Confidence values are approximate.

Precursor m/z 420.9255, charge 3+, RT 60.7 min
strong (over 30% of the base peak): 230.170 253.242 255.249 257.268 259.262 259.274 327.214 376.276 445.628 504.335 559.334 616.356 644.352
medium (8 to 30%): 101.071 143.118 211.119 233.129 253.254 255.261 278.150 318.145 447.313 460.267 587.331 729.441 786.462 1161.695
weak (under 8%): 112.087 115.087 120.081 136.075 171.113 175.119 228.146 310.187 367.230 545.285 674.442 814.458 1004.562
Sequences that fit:
* VARPYGLGAK[+229.1629] | confident, 99%
Modified residues: a TMT 6/10/11-plex tag on K10
Mass error: -0.5 ppm
Matched intensity: 59%
Bonds covered: 8 of 9
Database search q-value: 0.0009
Observed mass: 1259.755 Da
Residues whose order the peaks leave open: P4-Y5
Fragment ions: 112.087 (imm R-NH3), 136.075 (imm Y), 143.118 (a2), 171.113 (b2), 228.146 (internal-AR), 230.170 (cleaved tag), 310.187 (b3-NH3), 318.145 (internal-PYG), 327.214 (b3), 376.276 (y1), 447.313 (y2), 504.335 (y3), 559.334 (a5), 587.331 (b5), 616.356 (a6), 644.352 (b6), 674.442 (y5), 786.462 (a8), 814.458 (b8), 1161.695 (y9)

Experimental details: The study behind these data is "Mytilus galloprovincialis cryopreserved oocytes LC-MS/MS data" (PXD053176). The sample originates from Mytilus galloprovincialis. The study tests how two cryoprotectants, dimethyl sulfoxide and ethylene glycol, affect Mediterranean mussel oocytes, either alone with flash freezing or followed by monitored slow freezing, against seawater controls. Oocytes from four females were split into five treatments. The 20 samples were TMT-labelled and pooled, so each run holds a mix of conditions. Sample conditions: material: oocytes; multiplexed conditions: seawater control, DMSO 1.5 M, ethylene glycol 1.5 M, each cryoprotectant with flash freezing or monitored slow freezing; fraction: 4. The proteins were cleaved with trypsin. The measurements were made on LTQ Orbitrap Elite.